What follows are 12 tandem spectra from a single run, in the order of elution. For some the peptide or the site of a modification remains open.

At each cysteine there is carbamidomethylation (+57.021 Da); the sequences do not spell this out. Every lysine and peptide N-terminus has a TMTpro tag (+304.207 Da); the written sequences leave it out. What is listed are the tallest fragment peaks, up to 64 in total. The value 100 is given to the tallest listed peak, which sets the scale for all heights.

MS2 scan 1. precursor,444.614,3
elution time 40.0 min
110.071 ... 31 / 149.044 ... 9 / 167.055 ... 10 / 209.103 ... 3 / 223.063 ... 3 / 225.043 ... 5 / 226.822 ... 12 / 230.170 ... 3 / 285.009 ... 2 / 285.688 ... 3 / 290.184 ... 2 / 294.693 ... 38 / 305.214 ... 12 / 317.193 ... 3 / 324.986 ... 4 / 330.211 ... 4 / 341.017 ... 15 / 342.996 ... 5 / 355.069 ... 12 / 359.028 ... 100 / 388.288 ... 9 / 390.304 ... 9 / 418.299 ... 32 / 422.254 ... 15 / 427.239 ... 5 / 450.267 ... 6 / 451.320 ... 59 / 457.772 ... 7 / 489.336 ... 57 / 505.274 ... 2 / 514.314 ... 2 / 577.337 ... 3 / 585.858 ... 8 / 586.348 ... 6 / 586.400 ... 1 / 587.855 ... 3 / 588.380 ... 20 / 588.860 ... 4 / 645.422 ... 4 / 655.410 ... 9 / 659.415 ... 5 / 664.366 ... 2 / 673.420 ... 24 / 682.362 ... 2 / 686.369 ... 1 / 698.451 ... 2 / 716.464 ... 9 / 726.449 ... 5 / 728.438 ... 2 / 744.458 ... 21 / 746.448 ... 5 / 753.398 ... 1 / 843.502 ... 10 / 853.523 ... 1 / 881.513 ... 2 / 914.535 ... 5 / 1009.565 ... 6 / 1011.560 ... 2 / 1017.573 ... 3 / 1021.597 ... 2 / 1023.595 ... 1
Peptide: IAPSAHK, very high
Labelled peaks: 451.320: y1 | 489.336: b2 | 294.693: y2²⁺ | 418.299: b1 | 110.071: imm. H | 673.420: b4 | 744.458: b5 | 588.380: y2 | 422.254: y5²⁺ | 305.214: tag ion | 843.502: y5 | 716.464: a5 | 390.304: a1 | 655.410: b4-H2O | 457.772: y6²⁺ | 659.415: y3 | 726.449: b5-H2O | 746.448: y4 | 914.535: y6 | 645.422: a4 | 330.211: y3²⁺ | 209.103: int AH | 881.513: b6 | 728.438: y4-H2O | 853.523: a6

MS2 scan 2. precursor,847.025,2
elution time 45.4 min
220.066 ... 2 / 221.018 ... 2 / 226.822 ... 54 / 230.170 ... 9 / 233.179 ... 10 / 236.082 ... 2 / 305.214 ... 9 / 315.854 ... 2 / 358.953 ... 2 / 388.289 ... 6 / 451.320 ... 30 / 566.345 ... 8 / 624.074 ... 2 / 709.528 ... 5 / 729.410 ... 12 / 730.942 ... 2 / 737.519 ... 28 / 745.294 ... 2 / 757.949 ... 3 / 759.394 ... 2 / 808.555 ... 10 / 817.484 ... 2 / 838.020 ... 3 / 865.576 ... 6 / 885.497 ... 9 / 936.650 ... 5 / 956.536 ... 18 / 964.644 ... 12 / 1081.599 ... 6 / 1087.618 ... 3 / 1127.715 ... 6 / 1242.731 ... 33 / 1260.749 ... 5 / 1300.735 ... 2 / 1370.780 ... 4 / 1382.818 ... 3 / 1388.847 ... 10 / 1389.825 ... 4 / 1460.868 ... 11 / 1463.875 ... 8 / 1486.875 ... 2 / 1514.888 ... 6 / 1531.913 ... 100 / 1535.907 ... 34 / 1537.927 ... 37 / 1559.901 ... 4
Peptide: KAGVYDK, very high
Labelled peaks: 1242.731: b6 | 451.320: y1 | 737.519: b1 | 956.536: y6 | 729.410: y3 | 964.644: b4 | 808.555: b2 | 305.214: tag ion | 885.497: y5 | 566.345: y2 | 1127.715: b5 | 865.576: b3 | 936.650: a4 | 709.528: a1 | 838.020: p-H2O²⁺

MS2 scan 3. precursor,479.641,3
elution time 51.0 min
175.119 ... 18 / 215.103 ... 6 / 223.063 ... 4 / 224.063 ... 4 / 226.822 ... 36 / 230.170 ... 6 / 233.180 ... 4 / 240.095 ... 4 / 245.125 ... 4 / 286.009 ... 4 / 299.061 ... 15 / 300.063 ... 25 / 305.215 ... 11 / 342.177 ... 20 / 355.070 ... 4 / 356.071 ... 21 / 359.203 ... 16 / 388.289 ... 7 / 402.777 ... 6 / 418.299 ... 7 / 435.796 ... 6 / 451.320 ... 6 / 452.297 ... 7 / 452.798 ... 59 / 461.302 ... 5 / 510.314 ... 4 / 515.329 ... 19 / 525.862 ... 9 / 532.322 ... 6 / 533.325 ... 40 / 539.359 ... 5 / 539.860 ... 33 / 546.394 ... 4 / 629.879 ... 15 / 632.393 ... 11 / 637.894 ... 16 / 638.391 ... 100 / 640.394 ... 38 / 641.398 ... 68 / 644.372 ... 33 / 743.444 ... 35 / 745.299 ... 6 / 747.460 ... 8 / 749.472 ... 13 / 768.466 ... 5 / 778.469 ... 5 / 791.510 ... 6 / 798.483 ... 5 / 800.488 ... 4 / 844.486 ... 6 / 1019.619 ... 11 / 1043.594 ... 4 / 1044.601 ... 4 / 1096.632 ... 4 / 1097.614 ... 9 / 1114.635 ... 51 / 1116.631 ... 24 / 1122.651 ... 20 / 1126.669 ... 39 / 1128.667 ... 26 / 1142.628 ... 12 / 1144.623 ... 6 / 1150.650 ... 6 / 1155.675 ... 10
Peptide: IDIKPSR, very high
Labelled peaks: 452.798: y5²⁺ | 533.325: b2 | 539.860: b4²⁺ | 342.177: y3-NH3 | 175.119: y1 | 359.203: y3 | 305.215: tag ion | 1019.619: y6 | 418.299: b1 | 791.510: y4 | 510.314: y6²⁺ | 245.125: y2-NH3

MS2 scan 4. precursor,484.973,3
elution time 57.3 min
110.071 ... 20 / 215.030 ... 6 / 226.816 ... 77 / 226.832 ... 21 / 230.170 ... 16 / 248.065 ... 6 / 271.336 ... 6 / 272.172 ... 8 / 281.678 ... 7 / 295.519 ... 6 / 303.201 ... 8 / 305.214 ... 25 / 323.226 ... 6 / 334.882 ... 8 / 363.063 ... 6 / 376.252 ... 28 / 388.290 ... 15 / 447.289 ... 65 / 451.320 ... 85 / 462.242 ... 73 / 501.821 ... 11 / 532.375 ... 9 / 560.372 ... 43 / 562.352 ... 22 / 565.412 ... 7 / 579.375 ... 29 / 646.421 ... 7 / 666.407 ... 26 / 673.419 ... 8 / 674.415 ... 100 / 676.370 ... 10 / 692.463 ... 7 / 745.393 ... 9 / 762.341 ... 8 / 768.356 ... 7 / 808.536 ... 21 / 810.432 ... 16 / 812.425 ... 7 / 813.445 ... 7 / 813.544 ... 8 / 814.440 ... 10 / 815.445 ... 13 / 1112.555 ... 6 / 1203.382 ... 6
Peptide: AALNLSQK, very high
Labelled peaks: 674.415: b4 | 451.320: y1 | 447.289: b2 | 560.372: b3 | 579.375: y2 | 376.252: b1 | 666.407: y3 | 305.214: tag ion | 562.352: y2-NH3 | 532.375: a3 | 646.421: a4 | 281.678: y2-NH3²⁺

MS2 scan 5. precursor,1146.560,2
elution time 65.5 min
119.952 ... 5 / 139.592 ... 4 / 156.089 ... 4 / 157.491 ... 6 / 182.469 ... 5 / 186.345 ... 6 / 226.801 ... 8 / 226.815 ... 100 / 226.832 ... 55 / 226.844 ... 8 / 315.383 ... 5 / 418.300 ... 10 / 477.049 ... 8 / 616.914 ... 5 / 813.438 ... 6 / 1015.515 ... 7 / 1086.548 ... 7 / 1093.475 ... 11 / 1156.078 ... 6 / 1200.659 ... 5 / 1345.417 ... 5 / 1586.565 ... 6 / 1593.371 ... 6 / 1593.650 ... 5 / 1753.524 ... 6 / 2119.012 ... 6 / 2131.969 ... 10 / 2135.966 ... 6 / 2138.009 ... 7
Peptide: LHEEAMALPSEEEFAER, high
Labelled peaks: 1093.475: y9 | 418.300: b1 | 1086.548: b7 | 1015.515: b6 | 813.438: b4

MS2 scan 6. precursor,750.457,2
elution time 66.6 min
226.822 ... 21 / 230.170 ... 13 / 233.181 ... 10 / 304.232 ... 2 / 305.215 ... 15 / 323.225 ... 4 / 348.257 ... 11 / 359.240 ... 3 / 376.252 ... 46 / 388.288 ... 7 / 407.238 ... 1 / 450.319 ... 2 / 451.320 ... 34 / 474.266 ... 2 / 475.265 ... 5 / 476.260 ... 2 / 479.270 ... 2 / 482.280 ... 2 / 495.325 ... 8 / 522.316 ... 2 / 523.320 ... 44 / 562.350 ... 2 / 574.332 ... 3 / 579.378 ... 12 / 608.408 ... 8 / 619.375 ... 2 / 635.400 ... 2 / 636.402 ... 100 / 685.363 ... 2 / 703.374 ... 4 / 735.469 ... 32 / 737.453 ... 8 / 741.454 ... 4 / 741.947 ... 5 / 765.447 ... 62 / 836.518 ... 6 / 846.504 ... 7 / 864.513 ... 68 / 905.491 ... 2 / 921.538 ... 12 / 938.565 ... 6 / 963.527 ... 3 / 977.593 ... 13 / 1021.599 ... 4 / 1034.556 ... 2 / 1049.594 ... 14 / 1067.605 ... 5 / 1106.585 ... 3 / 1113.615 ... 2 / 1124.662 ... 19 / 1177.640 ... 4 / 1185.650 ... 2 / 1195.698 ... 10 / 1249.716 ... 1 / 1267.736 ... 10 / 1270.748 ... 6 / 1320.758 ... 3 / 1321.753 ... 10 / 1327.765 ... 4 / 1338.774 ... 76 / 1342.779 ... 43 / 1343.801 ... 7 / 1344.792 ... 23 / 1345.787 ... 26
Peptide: AFIEVGQK, very high
Labelled peaks: 636.402: b3 | 864.513: b5 | 765.447: b4 | 376.252: b1 | 523.320: b2 | 451.320: y1 | 735.469: y4 | 1124.662: y7 | 305.215: tag ion | 1049.594: b7 | 977.593: y6 | 921.538: b6 | 579.378: y2 | 348.257: a1 | 608.408: a3 | 495.325: a2 | 737.453: a4 | 846.504: b5-H2O | 836.518: a5 | 741.947: p-NH3²⁺ | 741.454: p-H2O²⁺ | 1021.599: a7 | 619.375: y3-NH3 | 562.350: y2-NH3

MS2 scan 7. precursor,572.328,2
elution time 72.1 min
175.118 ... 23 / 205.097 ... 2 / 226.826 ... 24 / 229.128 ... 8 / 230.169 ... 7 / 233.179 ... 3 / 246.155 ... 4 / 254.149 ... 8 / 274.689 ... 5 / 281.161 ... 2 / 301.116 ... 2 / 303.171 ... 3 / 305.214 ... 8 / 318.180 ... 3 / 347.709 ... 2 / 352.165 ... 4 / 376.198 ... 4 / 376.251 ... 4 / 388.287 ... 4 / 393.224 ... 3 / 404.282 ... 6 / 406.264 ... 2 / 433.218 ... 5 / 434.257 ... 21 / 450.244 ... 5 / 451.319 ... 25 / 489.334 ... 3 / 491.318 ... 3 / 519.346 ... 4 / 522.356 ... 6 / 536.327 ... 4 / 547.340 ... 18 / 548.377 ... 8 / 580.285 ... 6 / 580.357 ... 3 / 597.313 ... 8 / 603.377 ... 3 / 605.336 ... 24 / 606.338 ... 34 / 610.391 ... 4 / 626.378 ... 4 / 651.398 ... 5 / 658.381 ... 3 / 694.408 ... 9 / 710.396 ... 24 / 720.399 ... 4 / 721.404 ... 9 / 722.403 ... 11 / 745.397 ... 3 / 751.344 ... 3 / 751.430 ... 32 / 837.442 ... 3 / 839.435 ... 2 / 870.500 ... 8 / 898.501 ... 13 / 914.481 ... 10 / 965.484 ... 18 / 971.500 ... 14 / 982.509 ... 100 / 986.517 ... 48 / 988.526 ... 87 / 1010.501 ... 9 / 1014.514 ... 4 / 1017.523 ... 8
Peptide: EIFGFAR, very high
Labelled peaks: 751.430: b4 | 710.396: y6 | 175.118: y1 | 434.257: b1 | 547.340: b2 | 898.501: b5 | 694.408: b3 | 305.214: tag ion | 870.500: a5 | 229.128: y2-NH3 | 597.313: y5 | 580.285: y5-NH3 | 450.244: y4 | 433.218: y4-NH3 | 352.165: int FGF | 519.346: a2 | 376.198: y3-NH3 | 246.155: y2 | 393.224: y3 | 318.180: int IFG | 406.264: a1

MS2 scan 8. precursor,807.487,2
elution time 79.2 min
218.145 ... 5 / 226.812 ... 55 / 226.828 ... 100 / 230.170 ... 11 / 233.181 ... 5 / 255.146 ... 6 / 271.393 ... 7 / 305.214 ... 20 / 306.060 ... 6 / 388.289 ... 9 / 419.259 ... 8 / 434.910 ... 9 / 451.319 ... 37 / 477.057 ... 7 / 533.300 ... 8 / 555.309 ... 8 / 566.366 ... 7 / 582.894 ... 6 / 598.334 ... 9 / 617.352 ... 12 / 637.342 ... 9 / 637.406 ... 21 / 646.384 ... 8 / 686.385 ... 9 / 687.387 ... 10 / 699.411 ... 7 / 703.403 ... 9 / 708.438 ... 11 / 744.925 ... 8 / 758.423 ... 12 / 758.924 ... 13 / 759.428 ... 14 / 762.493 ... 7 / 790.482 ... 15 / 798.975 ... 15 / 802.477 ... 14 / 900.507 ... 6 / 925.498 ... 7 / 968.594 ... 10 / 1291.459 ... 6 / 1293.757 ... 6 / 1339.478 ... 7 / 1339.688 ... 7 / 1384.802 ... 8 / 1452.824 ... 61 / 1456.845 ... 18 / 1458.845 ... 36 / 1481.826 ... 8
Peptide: NNLGVISLNLPR, high
Labelled peaks: 305.214: tag ion | 798.975: p-NH3²⁺ | 802.477: b5 | 968.594: y9 | 703.403: b4 | 686.385: b4-NH3 | 646.384: b3 | 419.259: b1 | 533.300: b2 | 699.411: y6 | 255.146: y2-NH3

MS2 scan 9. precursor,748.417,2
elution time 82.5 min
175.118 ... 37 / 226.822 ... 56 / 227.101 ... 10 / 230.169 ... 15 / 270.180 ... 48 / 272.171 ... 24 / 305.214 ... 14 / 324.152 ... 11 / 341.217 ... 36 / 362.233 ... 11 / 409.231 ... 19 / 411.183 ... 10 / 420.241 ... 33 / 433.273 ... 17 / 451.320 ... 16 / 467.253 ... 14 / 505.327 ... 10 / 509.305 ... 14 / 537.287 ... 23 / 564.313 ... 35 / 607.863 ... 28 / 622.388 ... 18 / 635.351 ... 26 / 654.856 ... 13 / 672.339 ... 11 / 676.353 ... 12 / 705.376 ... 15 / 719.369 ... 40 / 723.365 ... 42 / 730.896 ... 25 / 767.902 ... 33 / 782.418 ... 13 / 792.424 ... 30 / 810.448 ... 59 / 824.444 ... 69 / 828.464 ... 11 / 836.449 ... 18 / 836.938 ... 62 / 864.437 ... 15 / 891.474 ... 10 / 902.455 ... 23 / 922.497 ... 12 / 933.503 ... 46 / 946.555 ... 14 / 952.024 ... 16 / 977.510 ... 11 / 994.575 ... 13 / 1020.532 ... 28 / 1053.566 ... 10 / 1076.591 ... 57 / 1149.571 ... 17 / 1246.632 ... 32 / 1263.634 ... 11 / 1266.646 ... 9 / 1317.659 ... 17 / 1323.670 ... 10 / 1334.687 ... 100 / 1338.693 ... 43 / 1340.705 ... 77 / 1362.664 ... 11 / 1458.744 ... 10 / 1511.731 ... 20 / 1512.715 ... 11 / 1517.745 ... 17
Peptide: DVLSVAGPFMR, high
Labelled peaks: 1076.591: y10 | 175.118: y1 | 420.241: b1 | 864.437: y8 | 946.555: b7 | 305.214: tag ion
Probable second peptide in the scan: GAMLDVFNREPLPPESPLWQHPR (4+), giving 272.171: y2 | 409.231: y3 | 433.273: b2 | 537.287: y4 | 564.313: b3 | 723.365: y5 | 792.424: b5 | 836.449: y6 | 933.503: y7 | 1020.532: y8 | 1149.571: y9 | 1246.632: y10

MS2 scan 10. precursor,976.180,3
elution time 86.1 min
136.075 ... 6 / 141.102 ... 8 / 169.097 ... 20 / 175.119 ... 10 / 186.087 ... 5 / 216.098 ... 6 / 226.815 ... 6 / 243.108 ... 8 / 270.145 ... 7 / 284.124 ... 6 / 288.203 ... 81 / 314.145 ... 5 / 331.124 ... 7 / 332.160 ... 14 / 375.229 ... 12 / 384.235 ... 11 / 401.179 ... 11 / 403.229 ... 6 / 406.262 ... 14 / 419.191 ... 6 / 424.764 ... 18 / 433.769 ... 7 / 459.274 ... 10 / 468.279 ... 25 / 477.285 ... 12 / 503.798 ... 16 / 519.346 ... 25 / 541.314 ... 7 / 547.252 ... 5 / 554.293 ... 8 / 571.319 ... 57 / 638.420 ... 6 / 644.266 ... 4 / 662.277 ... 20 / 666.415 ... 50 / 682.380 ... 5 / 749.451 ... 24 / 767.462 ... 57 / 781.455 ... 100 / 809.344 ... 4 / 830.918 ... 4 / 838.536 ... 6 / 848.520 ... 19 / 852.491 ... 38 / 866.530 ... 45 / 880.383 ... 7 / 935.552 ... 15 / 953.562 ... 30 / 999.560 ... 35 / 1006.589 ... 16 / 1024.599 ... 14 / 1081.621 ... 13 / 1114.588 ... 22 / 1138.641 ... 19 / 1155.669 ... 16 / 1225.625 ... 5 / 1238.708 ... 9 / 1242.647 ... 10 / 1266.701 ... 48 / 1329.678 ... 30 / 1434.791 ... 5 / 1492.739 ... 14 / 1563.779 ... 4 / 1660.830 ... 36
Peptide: TLFTVSAGGQPAYSQDFAPLPADIR, very high
Labelled peaks: 781.455: y7 | 288.203: y2 | 767.462: b4 | 571.319: y5 | 666.415: b3 | 1266.701: b10 | 866.530: b5 | 852.491: y8 | 1660.830: y15 | 999.560: y9 | 953.562: b6 | 1329.678: y12 | 519.346: b2 | 749.451: b4-H2O | 1114.588: y10 | 169.097: int PA | 662.277: int PAYSQD | 1138.641: b9 | 848.520: b5-H2O | 1006.589: b7-H2O | 935.552: b6-H2O | 406.262: b1 | 332.160: int PAY | 1024.599: b7 | 1492.739: y13 | 1081.621: b8 | 1242.647: y11 | 175.119: y1 | 1238.708: a10 | 554.293: y5-NH3 | 141.102: int PA-CO | 243.108: int GGQ | 331.124: int SQD | 403.229: y3 | 419.191: int PAYS | 838.536: a5 | 136.075: imm. Y | 284.124: int PAD | 216.098: int SQ | 638.420: a3 | 547.252: int PAYSQ | 1225.625: y11-NH3 | 186.087: int GQ | 1434.791: b12 | 314.145: int AGGQ | 830.918: y15²⁺ | 1563.779: y14

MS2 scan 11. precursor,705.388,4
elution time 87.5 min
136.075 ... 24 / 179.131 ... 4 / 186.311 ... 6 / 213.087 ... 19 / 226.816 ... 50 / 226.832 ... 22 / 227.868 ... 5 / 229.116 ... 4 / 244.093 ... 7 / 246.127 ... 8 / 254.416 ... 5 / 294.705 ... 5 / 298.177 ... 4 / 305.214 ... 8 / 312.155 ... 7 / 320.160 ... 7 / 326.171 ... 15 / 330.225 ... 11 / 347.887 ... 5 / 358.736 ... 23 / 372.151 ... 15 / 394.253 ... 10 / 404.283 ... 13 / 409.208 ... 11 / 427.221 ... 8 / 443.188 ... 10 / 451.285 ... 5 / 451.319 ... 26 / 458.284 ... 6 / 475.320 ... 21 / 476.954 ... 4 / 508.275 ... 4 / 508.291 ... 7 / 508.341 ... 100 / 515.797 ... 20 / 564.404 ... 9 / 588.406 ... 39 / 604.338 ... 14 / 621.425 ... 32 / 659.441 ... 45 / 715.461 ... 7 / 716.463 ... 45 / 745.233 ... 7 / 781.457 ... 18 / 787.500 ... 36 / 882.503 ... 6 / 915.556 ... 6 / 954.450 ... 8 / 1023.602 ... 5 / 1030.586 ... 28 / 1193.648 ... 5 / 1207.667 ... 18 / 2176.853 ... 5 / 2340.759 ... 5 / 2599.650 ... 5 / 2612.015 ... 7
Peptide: VALAGAQDYYGVVPDLTCLGK, very high
Labelled peaks: 508.341: y2 | 659.441: b4 | 716.463: b5 | 588.406: b3 | 787.500: b6 | 621.425: y3 | 1030.586: b8 | 451.319: y1 | 136.075: imm. Y | 475.320: b2 | 213.087: int PD | 781.457: y4 | 1207.667: y8 | 326.171: int PDL | 372.151: int GAQD | 604.338: y8²⁺ | 404.283: b1 | 427.221: int PDLT | 305.214: tag ion | 244.093: int QD | 320.160: int YGV | 312.155: int VPD | 915.556: b7 | 882.503: y5 | 1193.648: b9

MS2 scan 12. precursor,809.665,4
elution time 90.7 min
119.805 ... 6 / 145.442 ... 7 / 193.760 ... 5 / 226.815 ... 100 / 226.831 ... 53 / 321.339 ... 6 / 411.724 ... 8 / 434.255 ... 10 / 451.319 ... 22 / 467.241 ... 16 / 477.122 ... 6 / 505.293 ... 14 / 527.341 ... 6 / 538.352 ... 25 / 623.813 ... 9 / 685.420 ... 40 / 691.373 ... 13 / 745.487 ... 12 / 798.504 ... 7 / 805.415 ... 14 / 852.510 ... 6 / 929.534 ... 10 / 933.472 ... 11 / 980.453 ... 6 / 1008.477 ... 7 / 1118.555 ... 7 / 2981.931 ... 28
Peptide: EAWNQANQSGAM[+15.9949]GDLTALQMIFSK, moderate; alternatively EAWNQANQSGAMGDLTALQM[+15.9949]IFSK, very low
The peaks do not settle the modification site.
Labelled peaks, taking the likeliest candidate: 685.420: y3 | 538.352: y2 | 451.319: y1 | 505.293: b2 | 805.415: b4 | 691.373: b3 | 933.472: b5 | 434.255: b1 | 1118.555: b7 | 798.504: y4

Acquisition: Digestion: trypsin. Instrument used: Orbitrap Fusion Lumos.